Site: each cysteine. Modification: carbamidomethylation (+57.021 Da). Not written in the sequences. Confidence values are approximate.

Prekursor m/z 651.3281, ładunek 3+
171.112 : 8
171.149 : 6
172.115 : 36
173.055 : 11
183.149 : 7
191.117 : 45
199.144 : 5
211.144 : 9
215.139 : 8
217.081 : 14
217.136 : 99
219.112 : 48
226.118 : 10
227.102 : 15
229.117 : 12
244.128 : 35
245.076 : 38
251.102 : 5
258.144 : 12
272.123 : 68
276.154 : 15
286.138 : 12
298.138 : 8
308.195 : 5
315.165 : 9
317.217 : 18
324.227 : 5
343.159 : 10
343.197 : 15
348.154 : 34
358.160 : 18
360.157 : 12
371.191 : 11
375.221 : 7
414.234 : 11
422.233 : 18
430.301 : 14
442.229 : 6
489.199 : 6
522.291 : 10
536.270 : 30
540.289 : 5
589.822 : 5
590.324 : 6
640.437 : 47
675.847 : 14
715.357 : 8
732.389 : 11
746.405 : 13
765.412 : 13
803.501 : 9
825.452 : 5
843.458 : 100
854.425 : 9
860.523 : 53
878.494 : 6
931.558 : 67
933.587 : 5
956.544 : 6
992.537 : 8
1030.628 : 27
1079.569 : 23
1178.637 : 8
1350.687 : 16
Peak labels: {"217.136": "a2", "258.144": "y2-H2O", "272.123": "internal-GDV", "276.154": "y2", "286.138": "internal-IGD", "315.165": "internal-SNI", "343.159": "internal-NID", "358.160": "internal-LDE", "360.157": "b3", "375.221": "y3", "414.234": "internal-VSNI", "489.199": "b4", "522.291": "y4", "540.289": "y9++", "589.822": "y10++", "590.324": "y10++ 13C", "675.847": "y12++", "732.389": "y13++", "765.412": "y6", "854.425": "y15++", "878.494": "y7", "992.537": "y8", "1079.569": "y9", "1178.637": "y10", "1350.687": "y12"}
Rank 1: MLDEIGDVSNIDKFVEK
Reliability: 99%
Other contenders: n/a
Modified residues: none
Elemental formula: C85H138N20O30S
Monoisotopic mass: 1950.9608 Da
Mass error: +0.8 ppm
Explained intensity: 34%
Bond coverage: 12 of 16
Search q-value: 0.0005
Protein match: Citrate synthase (gltA, P14165)
Location: 275-291
Residues the ladder does not order: M1-L2, G6-D7, D12-K13, E16-K17

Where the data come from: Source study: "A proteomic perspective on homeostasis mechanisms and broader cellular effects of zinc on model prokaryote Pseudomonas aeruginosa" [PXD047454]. Organism of origin: Pseudomonas aeruginosa PAO1. Recorded for this sample: material: cells; medium: M9 minimal medium; time: 16 h (mid-log phase). Protease: trypsin. Recorded on Q Exactive.